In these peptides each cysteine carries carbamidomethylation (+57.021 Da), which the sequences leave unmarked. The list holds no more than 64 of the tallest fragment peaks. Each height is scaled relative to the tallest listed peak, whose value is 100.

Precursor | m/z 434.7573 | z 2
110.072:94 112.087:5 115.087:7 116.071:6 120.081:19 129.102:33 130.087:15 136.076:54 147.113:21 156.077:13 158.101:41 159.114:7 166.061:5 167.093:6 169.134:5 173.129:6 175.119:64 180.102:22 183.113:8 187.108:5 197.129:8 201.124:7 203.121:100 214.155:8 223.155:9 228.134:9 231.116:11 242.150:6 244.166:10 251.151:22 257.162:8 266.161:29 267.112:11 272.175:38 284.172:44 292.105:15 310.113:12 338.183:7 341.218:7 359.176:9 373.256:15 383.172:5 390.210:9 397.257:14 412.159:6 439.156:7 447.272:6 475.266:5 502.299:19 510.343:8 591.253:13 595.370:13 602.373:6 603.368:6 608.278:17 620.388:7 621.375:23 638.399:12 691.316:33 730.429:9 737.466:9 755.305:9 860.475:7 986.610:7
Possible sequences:
  MVQLLHK (60%)
  MVQIIHK (40%)
The sequence fits with Ile and with Leu.
Measured neutral mass: 867.500 Da
Ion assignments (first sequence): 203.121 -> a2, 110.072 -> imm(H), 284.172 -> y2, 129.102 -> y1-H2O, 266.161 -> y2-H2O, 621.375 -> y5-NH3, 147.113 -> y1, 130.087 -> y1-NH3, 397.257 -> y3, 638.399 -> y5, 231.116 -> b2, 359.176 -> b3, 737.466 -> y6, 510.343 -> y4, 341.218 -> internal-VQL

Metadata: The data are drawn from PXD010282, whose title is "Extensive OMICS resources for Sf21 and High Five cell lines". The study covers Spodoptera frugiperda and Trichoplusia ni. Protease for the digest: trypsin. The peak lists were processed by MaxQuant, which moves fragments of known charge to their 1+ m/z.